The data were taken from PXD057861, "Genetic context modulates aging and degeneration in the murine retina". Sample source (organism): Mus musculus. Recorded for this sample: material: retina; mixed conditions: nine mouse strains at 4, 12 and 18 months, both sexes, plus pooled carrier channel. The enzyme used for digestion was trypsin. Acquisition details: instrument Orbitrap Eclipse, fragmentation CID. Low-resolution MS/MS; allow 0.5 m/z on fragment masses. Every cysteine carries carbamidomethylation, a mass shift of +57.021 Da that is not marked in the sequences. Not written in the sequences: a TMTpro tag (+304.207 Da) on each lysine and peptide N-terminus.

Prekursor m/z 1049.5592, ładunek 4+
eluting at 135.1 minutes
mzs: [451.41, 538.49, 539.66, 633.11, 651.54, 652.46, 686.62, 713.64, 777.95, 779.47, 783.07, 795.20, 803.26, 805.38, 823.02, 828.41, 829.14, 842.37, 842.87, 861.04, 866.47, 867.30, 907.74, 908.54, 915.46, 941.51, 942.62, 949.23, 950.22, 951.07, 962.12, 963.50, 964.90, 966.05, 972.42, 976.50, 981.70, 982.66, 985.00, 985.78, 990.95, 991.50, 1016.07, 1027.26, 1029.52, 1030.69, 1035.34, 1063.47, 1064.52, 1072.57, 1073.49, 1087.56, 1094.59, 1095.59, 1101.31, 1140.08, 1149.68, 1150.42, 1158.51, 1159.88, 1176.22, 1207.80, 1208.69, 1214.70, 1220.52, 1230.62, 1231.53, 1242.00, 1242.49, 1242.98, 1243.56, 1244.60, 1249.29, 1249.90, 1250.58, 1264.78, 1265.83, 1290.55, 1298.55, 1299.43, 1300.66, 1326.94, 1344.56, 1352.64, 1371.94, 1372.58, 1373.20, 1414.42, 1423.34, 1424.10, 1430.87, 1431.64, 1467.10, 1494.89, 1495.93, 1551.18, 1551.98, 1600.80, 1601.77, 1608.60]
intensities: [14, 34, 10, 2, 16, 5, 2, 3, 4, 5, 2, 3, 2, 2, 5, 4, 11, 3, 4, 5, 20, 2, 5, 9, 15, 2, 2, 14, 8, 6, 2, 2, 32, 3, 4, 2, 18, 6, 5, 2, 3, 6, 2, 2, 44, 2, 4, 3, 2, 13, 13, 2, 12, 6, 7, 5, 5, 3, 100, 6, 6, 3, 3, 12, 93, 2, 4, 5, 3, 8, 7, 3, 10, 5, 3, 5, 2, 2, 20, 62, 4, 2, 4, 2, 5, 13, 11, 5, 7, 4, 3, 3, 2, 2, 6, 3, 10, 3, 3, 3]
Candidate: KTTDEELEEMLESGNPAIFTSGIIDSQISK
ID confidence: 0.99
Elemental formula: C164[13C]21H303N37[15N]6O63S
Calculated monoisotopic mass: 4194.2075 Da
Precursor mass error: +0.0 ppm
Share of listed intensity explained: 43%
Bonds covered: 15 of 29
From protein: Syntaxin-3 (Stx3, Q64704)
Location: 159-188
Taxon: Mus musculus
Observed mass: 4194.208 Da
Residues the ladder does not order: K1-L11, G14-N15, P16-I18, T20-S21
Peak identities:
mz,ion
451.41,y1
538.49,y2
539.66,y2 isotope
651.54,y3
652.46,y3 isotope
779.47,y4
866.47,y5
867.30,y5 isotope
964.90,b11^2+
981.70,y6
982.66,y6 isotope
1029.52,b12^2+
1072.57,b13^2+
1094.59,y7
1095.59,y7 isotope
1158.51,b15^2+
1207.80,y8
1264.78,y9
1265.83,y9 isotope
1298.55,b18^2+
1372.58,b19^2+
1494.89,b22^2+